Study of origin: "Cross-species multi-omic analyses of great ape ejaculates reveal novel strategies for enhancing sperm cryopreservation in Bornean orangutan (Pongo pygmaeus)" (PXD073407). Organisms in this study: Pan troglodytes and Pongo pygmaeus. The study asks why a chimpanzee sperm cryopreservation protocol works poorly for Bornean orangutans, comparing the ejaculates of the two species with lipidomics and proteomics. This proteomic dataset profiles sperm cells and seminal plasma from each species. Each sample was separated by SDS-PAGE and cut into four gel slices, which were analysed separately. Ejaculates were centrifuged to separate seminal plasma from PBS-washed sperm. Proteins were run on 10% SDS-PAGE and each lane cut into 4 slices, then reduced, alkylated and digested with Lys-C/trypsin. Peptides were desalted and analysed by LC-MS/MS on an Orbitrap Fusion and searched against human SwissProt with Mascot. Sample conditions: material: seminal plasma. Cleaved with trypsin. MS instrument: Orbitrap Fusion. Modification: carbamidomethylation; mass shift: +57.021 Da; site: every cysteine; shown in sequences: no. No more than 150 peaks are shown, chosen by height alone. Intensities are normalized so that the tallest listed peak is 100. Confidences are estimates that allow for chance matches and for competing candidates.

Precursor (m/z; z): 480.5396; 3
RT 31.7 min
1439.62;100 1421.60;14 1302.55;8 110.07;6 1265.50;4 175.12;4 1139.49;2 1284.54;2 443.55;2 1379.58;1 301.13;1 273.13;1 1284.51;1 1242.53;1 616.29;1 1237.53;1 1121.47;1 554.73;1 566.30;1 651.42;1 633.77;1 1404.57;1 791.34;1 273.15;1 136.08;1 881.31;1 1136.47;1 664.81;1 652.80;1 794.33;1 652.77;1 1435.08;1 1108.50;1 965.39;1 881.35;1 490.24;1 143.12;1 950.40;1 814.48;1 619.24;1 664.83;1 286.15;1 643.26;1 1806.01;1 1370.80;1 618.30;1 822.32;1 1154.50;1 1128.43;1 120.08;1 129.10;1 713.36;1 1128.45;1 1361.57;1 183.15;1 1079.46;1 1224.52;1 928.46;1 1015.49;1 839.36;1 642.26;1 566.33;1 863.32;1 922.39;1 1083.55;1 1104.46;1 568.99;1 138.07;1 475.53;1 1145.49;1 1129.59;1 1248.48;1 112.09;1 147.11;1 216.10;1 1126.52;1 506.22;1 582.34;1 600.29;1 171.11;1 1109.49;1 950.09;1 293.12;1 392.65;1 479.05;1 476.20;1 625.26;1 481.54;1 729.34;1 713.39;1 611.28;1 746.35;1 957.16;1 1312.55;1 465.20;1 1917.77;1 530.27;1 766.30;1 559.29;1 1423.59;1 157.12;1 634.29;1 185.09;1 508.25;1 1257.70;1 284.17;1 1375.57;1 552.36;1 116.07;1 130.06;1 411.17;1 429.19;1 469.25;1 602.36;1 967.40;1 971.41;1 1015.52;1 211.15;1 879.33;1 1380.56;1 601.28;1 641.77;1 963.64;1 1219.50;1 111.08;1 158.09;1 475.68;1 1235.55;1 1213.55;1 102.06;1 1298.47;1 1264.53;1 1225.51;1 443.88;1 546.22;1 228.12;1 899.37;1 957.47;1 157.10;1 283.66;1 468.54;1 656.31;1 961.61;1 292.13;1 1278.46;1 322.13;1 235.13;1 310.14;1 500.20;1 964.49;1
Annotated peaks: 110.07 = Imm-H, 112.09 = Imm-R-NH3, 136.08 = Imm-Y, 158.09 = y1-NH3, 175.12 = y1, 273.13 = a2, 301.13 = b2, 392.65 = y5 2+, 411.17 = b3-H2O, 429.19 = b3, 506.22 = y7 2+, 643.26 = y9-NH3 2+, 656.31 = b5, 766.30 = y5-H2O, 881.31 = y6-NH3, 1121.47 = y8-H2O, 1139.49 = y8, 1248.48 = b9-NH3, 1265.50 = b9, 1284.54 = y9-H2O, 1302.55 = y9, 1439.62 = precursor
Rank 1: HYQINQQWER + a calcium ion in place of two protons (+37.947 Da) (site open) - 40%